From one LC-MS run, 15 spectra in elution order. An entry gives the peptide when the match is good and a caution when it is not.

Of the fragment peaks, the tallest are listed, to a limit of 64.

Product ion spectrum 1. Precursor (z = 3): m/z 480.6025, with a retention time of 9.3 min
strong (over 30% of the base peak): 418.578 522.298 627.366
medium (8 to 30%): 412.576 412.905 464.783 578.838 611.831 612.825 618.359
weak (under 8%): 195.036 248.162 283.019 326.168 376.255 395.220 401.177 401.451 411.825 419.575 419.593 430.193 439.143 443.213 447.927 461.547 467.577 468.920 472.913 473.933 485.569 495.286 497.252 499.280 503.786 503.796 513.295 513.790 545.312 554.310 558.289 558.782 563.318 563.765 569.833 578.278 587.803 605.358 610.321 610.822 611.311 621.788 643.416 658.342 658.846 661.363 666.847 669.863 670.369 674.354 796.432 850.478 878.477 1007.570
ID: GEPIDERGPIKTK
Reliability: 0.99
Share of listed intensity explained: 59% | Backbone bonds with an ion: 7 of 12 | Species: Mus musculus | Residues the ladder does not order: G1-E2, E6-R7, G8-I10, T12-K13
Annotation: 248.162 is y2 +TK, 376.255 is y3 +K, 643.416 is y6 +GPI, 464.783 is y8^2 +ER, 522.298 is y9^2 +D, 578.838 is y10^2 +I, 627.366 is y11^2 +P, 418.578 is y11^3, 513.295 is y9-H2O^2, 513.790 is y9-NH3^2, 569.833 is y10-H2O^2, 618.359 is y11-H2O^2, 401.177 is int(DER)

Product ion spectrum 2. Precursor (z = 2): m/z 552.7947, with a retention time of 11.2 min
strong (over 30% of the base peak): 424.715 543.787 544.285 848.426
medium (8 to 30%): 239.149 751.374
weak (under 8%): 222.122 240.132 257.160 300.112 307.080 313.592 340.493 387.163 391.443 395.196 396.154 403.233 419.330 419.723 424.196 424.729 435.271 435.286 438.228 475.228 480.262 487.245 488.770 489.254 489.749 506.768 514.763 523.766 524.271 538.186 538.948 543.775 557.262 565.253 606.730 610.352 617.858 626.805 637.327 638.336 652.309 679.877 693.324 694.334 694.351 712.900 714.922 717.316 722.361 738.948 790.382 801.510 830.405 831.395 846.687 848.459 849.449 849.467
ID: QKPGGSDFLR
Reliability: 0.99
Share of listed intensity explained: 78% | Backbone bonds with an ion: 6 of 9 | Species: Mus musculus | Residues the ladder does not order: S6-D7, F8-R10
Annotation: 435.271 is y3 +FLR, 637.327 is y5 +SD, 694.351 is y6 +G, 751.374 is y7 +G, 848.426 is y8 +P, 424.715 is y8^2, 488.770 is y9^2 +K, 257.160 is b2 +QK, 830.405 is y8-H2O, 831.395 is y8-NH3, 239.149 is b2-H2O, 240.132 is b2-NH3, 652.309 is b7-H2O, 543.787 is precursor-H2O^2, 544.285 is precursor-NH3^2

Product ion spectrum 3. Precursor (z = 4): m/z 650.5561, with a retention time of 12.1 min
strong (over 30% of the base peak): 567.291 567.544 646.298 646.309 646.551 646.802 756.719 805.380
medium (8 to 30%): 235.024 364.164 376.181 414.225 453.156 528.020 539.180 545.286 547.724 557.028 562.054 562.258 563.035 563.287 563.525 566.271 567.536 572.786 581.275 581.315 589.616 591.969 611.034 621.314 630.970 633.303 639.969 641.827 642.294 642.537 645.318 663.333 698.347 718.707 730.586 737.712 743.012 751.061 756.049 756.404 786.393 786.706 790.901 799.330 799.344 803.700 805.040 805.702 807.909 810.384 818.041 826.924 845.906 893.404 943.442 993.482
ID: WGNQEFEQSKRKNPAMYENDK
Reliability: 0.60
Annotation: 376.181 is y3 +NDK, 799.330 is y6 +MYE, 790.901 is y13^2, 805.040 is y20^3, 845.906 is y14-H2O^2, 646.298 is precursor-NH3^4, 646.551 is precursor-NH3^4 M+1, 646.802 is precursor-NH3^4 M+2

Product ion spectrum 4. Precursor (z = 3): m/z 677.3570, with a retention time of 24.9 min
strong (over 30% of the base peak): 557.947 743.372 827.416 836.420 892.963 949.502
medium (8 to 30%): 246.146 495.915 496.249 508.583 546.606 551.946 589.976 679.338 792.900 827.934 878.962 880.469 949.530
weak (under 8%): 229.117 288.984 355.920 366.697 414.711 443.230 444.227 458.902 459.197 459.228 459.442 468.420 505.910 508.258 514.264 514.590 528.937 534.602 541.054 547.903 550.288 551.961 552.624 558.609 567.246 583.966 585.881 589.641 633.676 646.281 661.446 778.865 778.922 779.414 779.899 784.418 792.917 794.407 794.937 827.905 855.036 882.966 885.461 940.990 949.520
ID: RNFEALNARGGGNQVSLLN
Reliability: 0.90
Share of listed intensity explained: 47% | Backbone bonds with an ion: 7 of 18 | Species: Mus musculus | Residues the ladder does not order: R1-N2, F3-N13
Annotation: 246.146 is y2 +LN, 880.469 is y17^2, 679.338 is b13^2, 743.372 is b14^2 +Q, 792.900 is b15^2 +V, 836.420 is b16^2 +S, 892.963 is b17^2 +L, 949.502 is b18^2 +L, 229.117 is y2-NH3, 827.416 is b7-H2O, 414.711 is b7-NH3^2, 827.905 is b16-NH3^2, 940.990 is b18-NH3^2

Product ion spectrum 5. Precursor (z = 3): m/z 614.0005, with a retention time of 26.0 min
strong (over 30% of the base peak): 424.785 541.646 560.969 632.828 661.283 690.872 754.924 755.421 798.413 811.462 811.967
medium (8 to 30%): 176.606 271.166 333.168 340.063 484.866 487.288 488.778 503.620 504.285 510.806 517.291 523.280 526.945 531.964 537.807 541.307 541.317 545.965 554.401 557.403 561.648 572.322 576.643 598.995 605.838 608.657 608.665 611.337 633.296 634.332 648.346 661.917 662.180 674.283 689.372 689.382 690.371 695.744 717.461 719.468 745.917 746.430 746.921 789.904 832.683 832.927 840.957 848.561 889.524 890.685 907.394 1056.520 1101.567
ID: SMIKGDTSGDYKKALLL
Reliability: 0.90
Share of listed intensity explained: 43% | Backbone bonds with an ion: 7 of 16 | Species: Mus musculus | Residues the ladder does not order: S1-M2, G5-S8, G9-D10, Y11-K12, K13-L15
Annotation: 557.403 is y5, 848.561 is y7 +YK, 424.785 is y7^2, 510.806 is y9^2 +GD, 690.872 is y13^2, 754.924 is y14^2 +K, 811.462 is y15^2 +I, 541.307 is y15^3, 798.413 is b15^2, 745.917 is y14-H2O^2, 633.296 is b12-H2O^2, 789.904 is b15-NH3^2, 541.646 is y15^3 M+1, 755.421 is y14^2 M+1, 811.967 is y15^2 M+1

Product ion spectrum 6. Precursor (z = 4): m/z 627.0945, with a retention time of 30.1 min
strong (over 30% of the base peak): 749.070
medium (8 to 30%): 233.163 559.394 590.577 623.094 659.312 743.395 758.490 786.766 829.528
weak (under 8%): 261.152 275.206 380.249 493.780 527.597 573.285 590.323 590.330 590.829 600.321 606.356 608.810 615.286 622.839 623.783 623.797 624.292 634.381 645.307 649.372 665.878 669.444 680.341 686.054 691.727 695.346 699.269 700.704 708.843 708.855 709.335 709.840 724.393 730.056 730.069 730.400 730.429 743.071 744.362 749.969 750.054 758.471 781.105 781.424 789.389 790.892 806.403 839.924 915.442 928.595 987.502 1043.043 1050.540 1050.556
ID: FLGDEETVRKAMEAVAAQGKVKK
Reliability: 0.90
Share of listed intensity explained: 56% | Backbone bonds with an ion: 10 of 22 | Species: Mus musculus | Residues the ladder does not order: E5-K10, A11-A14, A17-Q18, G19-V21
Annotation: 275.206 is y2 +KK, 559.394 is y5 +GKV, 758.490 is y7 +AQ, 829.528 is y8 +A, 928.595 is y9 +V, 665.878 is y13^2, 691.727 is y19^3, 730.069 is y20^3 +D, 749.070 is y21^3 +G, 786.766 is y22^3 +L, 590.330 is y22^4, 789.389 is b14^2, 680.341 is b12-H2O^2, 233.163 is a2, 622.839 is precursor-NH3^4, 623.094 is precursor-NH3^4 M+1, 730.400 is y20^3 M+1

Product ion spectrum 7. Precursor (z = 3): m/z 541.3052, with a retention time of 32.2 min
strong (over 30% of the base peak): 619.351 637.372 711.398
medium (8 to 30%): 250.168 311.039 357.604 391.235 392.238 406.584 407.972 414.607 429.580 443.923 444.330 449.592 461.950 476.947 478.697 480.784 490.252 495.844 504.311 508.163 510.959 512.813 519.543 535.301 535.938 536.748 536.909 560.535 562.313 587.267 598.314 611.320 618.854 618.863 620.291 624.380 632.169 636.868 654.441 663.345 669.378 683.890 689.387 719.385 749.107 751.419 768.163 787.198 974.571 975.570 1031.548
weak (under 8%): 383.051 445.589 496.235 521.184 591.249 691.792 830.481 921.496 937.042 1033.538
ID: TVGQLYKEQLAKLM
Reliability: 0.90
Share of listed intensity explained: 21% | Backbone bonds with an ion: 5 of 13 | Species: Mus musculus | Residues the ladder does not order: T1-V2, G3-Q4, K7-A11, K12-M14
Annotation: 391.235 is y3 +KLM, 480.784 is y8^2, 562.313 is y9^2 +Y, 618.854 is y10^2 +L, 711.398 is y12^2 +GQ, 535.301 is precursor-H2O^3

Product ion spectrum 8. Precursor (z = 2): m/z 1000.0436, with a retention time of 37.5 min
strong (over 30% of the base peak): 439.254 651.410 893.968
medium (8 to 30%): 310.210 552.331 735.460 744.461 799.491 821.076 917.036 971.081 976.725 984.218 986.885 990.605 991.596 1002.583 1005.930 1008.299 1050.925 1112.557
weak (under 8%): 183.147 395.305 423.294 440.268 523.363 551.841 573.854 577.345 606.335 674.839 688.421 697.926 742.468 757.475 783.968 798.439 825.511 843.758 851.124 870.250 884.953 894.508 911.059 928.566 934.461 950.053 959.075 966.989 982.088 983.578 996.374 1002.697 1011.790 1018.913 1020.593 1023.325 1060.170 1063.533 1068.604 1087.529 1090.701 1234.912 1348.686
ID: IVPIVEPEILPDGDHDLK
Reliability: 0.60
Annotation: 1348.686 is y12, 674.839 is y12^2, 893.968 is y16^2, 310.210 is b3 +IVP, 423.294 is b4 +I, 651.410 is b6 +VE, 990.605 is b9 +PEI, 884.953 is y16-H2O^2, 395.305 is a4, 439.254 is int(PIVE)

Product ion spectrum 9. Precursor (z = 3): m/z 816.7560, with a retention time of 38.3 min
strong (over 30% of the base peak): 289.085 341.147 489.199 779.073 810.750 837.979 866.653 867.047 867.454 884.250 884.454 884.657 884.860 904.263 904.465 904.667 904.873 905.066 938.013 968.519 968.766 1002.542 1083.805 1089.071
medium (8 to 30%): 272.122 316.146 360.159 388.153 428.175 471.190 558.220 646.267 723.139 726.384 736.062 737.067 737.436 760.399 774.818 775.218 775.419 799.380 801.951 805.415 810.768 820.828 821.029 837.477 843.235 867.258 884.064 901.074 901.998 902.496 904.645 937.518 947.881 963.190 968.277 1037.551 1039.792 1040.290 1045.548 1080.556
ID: (ac)-AGTSSEAEAEALAAARERSRLFL
Reliability: 0.90
Share of listed intensity explained: 28% | Backbone bonds with an ion: 8 of 22 | Residues the ladder does not order: G2-T3, S5-E6, A11-L23
Annotation: 737.436 is y13^2, 801.951 is y14^2 +E, 837.477 is y15^2 +A, 901.998 is y16^2 +E, 937.518 is y17^2 +A, 1045.548 is y19^2 +SE, 1089.071 is y20^2 +S, 726.384 is y20^3, 779.073 is y22^3 +GT, 272.122 is b3 +(ac)-AGT, 646.267 is b7, 1080.556 is y20-NH3^2, 341.147 is b4-H2O, 428.175 is b5-H2O, 810.750 is precursor-H2O^3, 837.979 is y15^2 M+1, 902.496 is y16^2 M+1, 938.013 is y17^2 M+1

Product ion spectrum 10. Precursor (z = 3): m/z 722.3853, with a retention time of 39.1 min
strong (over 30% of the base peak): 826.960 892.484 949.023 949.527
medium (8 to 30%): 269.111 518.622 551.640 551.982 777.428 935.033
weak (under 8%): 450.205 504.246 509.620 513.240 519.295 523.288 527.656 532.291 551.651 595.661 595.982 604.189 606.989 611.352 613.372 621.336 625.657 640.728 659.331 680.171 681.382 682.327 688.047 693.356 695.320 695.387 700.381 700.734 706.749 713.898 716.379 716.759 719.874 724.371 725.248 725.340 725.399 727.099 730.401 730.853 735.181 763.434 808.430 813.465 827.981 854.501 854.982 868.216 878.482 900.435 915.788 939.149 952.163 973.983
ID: SLAMTKPDRQLIAQVMLYS
Reliability: 0.90
Share of listed intensity explained: 59% | Backbone bonds with an ion: 6 of 18 | Species: Mus musculus | Residues the ladder does not order: S1-T5, K6-L11, I12-Q14, Y18-S19
Annotation: 269.111 is y2 +YS, 513.240 is y4 +ML, 504.246 is b5, 621.336 is b11^2, 777.428 is b14^2 +IAQ, 826.960 is b15^2 +V, 892.484 is b16^2 +M, 949.023 is b17^2 +L, 716.379 is precursor-H2O^3, 949.527 is b17^2 M+1

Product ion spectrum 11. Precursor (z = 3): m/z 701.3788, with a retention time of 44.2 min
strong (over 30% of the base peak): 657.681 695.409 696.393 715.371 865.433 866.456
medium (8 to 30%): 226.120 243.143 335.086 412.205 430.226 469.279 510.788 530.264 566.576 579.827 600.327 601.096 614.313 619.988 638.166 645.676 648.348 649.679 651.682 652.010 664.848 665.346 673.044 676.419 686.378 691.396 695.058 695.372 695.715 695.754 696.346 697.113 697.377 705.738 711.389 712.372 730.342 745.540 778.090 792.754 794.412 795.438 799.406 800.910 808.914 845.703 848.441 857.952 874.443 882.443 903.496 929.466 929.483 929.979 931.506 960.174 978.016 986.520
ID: (ac)-SLKPRVVDFDETWNKLL
Reliability: 0.90
Share of listed intensity explained: 31% | Backbone bonds with an ion: 7 of 16 | Species: Mus musculus | Residues the ladder does not order: S1-K3, P4-D8, F9-D10, W13-N14
Annotation: 903.496 is y7, 866.456 is y14^2, 469.279 is b8^2, 600.327 is b10^2 +FD, 664.848 is b11^2 +E, 715.371 is b12^2 +T, 865.433 is b14^2 +WN, 929.483 is b15^2 +K, 857.952 is y14-NH3^2, 799.406 is b13-H2O^2, 695.715 is precursor-NH3^3, 665.346 is b11^2 M+1, 929.979 is b15^2 M+1

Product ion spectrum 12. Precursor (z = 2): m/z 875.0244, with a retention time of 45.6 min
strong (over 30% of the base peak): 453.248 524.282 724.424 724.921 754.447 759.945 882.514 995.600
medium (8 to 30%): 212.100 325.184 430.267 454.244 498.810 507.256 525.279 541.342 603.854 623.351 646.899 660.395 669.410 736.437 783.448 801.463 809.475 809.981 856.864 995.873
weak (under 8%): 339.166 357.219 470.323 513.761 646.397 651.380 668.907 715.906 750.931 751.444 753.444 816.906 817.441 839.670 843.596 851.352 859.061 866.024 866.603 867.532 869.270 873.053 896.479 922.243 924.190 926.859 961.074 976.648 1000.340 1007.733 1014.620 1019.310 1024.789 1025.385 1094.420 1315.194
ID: RVTIAQGGVLPNIQAVL
Reliability: 0.99
Share of listed intensity explained: 65% | Backbone bonds with an ion: 10 of 16 | Residues the ladder does not order: R1-A5, P11-N12
Annotation: 430.267 is y4, 754.447 is y7 +PNI, 867.532 is y8 +L, 541.342 is b5, 669.410 is b6 +Q, 783.448 is b8 +GG, 882.514 is b9 +V, 995.600 is b10 +L, 603.854 is b12^2 +PN, 660.395 is b13^2 +I, 724.424 is b14^2 +Q, 759.945 is b15^2 +A, 809.475 is b16^2 +V, 715.906 is b14-NH3^2, 750.931 is b15-H2O^2, 866.024 is precursor-H2O^2, 453.248 is int(PNIQ), 524.282 is int(PNIQA), 623.351 is int(PNIQAV), 724.921 is b14^2 M+1, 809.981 is b16^2 M+1

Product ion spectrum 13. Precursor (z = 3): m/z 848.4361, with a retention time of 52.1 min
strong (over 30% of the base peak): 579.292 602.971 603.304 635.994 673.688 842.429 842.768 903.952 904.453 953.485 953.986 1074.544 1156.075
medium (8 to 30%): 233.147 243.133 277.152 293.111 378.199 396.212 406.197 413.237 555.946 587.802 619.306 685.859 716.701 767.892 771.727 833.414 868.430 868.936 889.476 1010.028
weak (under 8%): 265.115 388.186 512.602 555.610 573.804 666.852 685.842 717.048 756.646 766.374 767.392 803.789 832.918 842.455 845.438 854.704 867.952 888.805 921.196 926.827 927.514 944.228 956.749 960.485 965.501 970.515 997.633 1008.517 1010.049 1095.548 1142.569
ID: KGNYAERVGAGAPVYMAAVLEYLT
Reliability: 0.90
Share of listed intensity explained: 55% | Backbone bonds with an ion: 10 of 23 | Residues the ladder does not order: K1-A12, P13-V14, L23-T24
Annotation: 233.147 is y2 +LT, 396.212 is y3 +Y, 587.802 is b12^2, 685.859 is b14^2 +PV, 767.392 is b15^2 +Y, 832.918 is b16^2 +M, 868.430 is b17^2 +A, 903.952 is b18^2 +A, 953.485 is b19^2 +V, 1010.028 is b20^2 +L, 1074.544 is b21^2 +E, 1156.075 is b22^2 +Y, 378.199 is y3-H2O, 579.292 is b12-NH3^2, 842.429 is precursor-H2O^3, 842.768 is precursor-NH3^3, 388.186 is int(LEY-H2O), 406.197 is int(LEY), 413.237 is int(AVLE), 767.892 is b15^2 M+1, 868.936 is b17^2 M+1, 904.453 is b18^2 M+1, 953.986 is b19^2 M+1

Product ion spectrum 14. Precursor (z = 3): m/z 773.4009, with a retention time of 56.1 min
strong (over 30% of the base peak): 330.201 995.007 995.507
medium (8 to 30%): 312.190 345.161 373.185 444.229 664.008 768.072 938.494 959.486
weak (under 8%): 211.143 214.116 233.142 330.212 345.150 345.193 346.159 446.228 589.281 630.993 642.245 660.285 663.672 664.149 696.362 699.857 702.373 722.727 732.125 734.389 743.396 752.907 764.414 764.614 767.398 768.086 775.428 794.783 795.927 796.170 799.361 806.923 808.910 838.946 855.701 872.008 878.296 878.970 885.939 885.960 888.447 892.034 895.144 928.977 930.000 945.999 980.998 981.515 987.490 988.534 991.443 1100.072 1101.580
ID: VNMVPFPRLHFFMPGFAPLT
Reliability: 0.99
Share of listed intensity explained: 66% | Backbone bonds with an ion: 10 of 19 | Residues the ladder does not order: V1-N2, P5-P7, R8-F12, P14-G15, P18-L19
Annotation: 330.201 is y3 +PLT, 702.373 is y7, 767.398 is y13^2, 214.116 is b2 +VN, 345.161 is b3 +M, 444.229 is b4 +V, 743.396 is b12^2, 808.910 is b13^2 +M, 885.960 is b15^2 +PG, 959.486 is b16^2 +F, 995.007 is b17^2 +A, 1100.072 is b19^2 +PL, 312.190 is y3-H2O, 806.923 is y14-H2O^2, 928.977 is y16-H2O^2, 734.389 is b12-H2O^2, 211.143 is int(PL), 373.185 is int(PGFA), 995.507 is b17^2 M+1

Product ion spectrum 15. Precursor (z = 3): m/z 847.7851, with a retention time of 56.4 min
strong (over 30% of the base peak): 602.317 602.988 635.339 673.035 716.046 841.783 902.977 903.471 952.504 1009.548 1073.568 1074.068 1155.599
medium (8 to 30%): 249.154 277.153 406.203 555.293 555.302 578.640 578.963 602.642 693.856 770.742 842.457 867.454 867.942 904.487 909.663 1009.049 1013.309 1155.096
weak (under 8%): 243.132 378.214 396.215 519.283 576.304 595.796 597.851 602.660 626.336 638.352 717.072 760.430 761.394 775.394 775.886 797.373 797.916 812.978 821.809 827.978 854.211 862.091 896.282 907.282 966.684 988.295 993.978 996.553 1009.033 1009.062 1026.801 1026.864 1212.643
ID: KGNYSERVGAGAPVYLAAVLEYLT
Reliability: 0.90
Share of listed intensity explained: 43% | Backbone bonds with an ion: 10 of 23 | Residues the ladder does not order: K1-S5, E6-A12, P13-V14, L16-A17, L23-T24
Annotation: 396.215 is y3 +YLT, 638.352 is y5 +LE, 996.553 is y19^2, 595.796 is b12^2, 693.856 is b14^2 +PV, 775.394 is b15^2 +Y, 867.454 is b17^2 +LA, 902.977 is b18^2 +A, 952.504 is b19^2 +V, 1009.049 is b20^2 +L, 1073.568 is b21^2 +E, 1155.096 is b22^2 +Y, 841.783 is precursor-H2O^3, 519.283 is int(LEYL), 903.471 is b18^2 M+1, 1074.068 is b21^2 M+1, 1155.599 is b22^2 M+1

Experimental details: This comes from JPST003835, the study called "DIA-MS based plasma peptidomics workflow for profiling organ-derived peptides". Species: Mus musculus. Digestion protocol: none (no protease). Instrument of acquisition: timsTOF HT.